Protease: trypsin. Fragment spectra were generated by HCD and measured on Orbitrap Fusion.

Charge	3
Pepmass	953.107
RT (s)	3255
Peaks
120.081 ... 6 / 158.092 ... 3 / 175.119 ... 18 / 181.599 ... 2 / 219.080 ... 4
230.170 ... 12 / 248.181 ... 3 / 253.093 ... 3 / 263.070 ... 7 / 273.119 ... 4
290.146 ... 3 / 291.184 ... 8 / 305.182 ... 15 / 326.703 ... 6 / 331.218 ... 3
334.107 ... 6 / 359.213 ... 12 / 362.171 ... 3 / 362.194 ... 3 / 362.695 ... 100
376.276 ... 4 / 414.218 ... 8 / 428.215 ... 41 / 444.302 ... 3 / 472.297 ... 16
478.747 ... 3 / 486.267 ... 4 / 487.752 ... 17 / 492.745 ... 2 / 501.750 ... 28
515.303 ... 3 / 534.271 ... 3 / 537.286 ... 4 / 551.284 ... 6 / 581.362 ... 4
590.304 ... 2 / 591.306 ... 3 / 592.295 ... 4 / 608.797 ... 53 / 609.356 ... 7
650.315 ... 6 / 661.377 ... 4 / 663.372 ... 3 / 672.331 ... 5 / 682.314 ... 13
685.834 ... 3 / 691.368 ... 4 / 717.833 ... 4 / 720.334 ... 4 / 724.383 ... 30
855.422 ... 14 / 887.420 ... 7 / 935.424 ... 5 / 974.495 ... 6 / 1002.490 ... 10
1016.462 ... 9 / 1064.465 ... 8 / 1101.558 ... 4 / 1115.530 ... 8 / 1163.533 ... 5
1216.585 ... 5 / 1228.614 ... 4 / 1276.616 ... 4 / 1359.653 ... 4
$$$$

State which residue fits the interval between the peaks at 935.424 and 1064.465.
The interval measures 129.041 and matches glutamate (E), residue mass 129.043.

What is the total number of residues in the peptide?
Its length is 22 residues.

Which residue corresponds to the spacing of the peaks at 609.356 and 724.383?
A gap of 115.027 fits aspartate (D), residue mass 115.027.

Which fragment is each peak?
175.119 (y1 +R), 290.146 (y2 +D), 534.271 (y4 +MI), 720.334 (y6 +GE), 935.424 (y8 +SQ), 1064.465 (y9 +E), 1163.533 (y10 +V), 1276.616 (y11 +L), 359.213 (b1 +[+229.1629]-E), 472.297 (b2 +L), 609.356 (b3 +H), 305.182 (b3^2), 724.383 (b4 +D), 362.695 (b4^2), 855.422 (b5 +M), 428.215 (b5^2), 1002.490 (b6 +F), 501.750 (b6^2), 1101.558 (b7 +V), 551.284 (b7^2), 1216.585 (b8 +D), 608.797 (b8^2), 682.314 (b9^2 +M[+15.9949]), 717.833 (b10^2 +A), 158.092 (y1-NH3), 273.119 (y2-NH3), 1359.653 (y12-CH4SO), 492.745 (b6-H2O^2), 331.218 (a1), 444.302 (a2), 581.362 (a3), 974.495 (a6), 219.080 (internal M[+15.9949]A), 253.093 (internal HD), 263.070 (internal DM[+15.9949]), 334.107 (internal DM[+15.9949]A), 362.171 (internal FVD), 120.081 (immonium F), 230.170 (tag ion)

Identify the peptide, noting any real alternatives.
[+229.1629]-ELHDMFVDM[+15.9949]AM[+15.9949]LVESQGEMIDR
ID confidence: very high
Other contenders: none found

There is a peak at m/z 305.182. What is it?
The m/z 305.182 peak is b3^2, meaning the first 3 residues (ELH), charge 2+.